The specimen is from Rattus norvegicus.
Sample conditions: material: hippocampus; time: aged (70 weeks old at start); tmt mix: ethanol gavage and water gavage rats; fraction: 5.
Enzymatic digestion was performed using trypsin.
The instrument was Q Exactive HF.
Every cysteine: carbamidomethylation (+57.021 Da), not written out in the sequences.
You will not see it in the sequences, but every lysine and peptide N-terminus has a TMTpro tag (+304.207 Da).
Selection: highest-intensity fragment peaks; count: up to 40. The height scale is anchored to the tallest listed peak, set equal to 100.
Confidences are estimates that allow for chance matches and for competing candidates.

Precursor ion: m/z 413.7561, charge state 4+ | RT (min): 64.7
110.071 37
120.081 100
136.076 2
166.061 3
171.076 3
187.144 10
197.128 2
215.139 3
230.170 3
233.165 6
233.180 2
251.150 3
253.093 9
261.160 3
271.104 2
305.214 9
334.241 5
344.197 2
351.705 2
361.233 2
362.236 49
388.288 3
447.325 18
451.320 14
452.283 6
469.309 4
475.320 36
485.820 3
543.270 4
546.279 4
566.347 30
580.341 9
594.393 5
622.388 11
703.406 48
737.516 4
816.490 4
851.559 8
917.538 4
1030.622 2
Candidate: GLFITIHDK (0.99)
Intensity explained: 88%; Bond coverage: 8 of 8; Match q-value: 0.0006; Observed mass: 1650.995 Da; Stretches of unproven order: none
What each peak is:
110.071 37 Imm-H
120.081 100 Imm-F
136.076 2 n/a
166.061 3 n/a
171.076 3 n/a
187.144 10 IT-CO internal
197.128 2 IT-H2O internal
215.139 3 IT internal
230.170 3 n/a
233.165 6 LF-CO internal
233.180 2 n/a
251.150 3 IH internal
253.093 9 HD internal
261.160 3 LF internal
271.104 2 n/a
305.214 9 tag ion
334.241 5 a1
344.197 2 n/a
351.705 2 n/a
361.233 2 n/a
362.236 49 b1
388.288 3 n/a
447.325 18 a2
451.320 14 y1
452.283 6 n/a
469.309 4 n/a
475.320 36 b2
485.820 3 n/a
543.270 4 n/a
546.279 4 n/a
566.347 30 y2
580.341 9 y7-H2O^2+
594.393 5 a3
622.388 11 b3
703.406 48 y3
737.516 4 n/a
816.490 4 y4
851.559 8 n/a
917.538 4 y5
1030.622 2 y6